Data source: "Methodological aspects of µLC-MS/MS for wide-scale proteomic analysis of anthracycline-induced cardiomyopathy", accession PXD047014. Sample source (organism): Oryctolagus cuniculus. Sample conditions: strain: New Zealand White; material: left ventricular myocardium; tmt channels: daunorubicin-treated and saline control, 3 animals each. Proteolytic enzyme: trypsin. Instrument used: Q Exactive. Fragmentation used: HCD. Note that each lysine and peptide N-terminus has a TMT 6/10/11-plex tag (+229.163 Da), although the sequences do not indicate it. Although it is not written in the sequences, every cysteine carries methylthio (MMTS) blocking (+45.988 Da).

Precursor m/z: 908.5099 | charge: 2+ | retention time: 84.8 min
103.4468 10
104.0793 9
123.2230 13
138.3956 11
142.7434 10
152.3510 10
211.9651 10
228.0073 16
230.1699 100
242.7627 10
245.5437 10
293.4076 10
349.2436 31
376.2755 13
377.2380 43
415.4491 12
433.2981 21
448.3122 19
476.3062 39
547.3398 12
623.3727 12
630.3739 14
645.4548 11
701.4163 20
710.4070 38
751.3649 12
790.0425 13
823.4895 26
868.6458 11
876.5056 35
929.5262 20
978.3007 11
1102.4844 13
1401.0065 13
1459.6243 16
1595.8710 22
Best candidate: FVFSLLDAM[Oxidation]NGK
P(correct): 99%
Alternative assignments: nothing close
PTMs: oxidation on M9 | Intensity explained: 63% | Protein: Malate dehydrogenase, mitochondrial (MDH2, A0A5F9CN88) | Taxon: Oryctolagus cuniculus | Observed mass: 1815.005 Da | Order not shown by the fragments: L6-M9
Matched peaks:
whole tag	230.1699
a1	349.2436
y1	376.2755
b1	377.2380
y2	433.2981
a2	448.3122
b2	476.3062
y3	547.3398
b3	623.3727
y4-CH4SO	630.3739
y5-CH4SO	701.4163
b4	710.4070
b5	823.4895
prec-CH4SO++	876.5056
y7-CH4SO	929.5262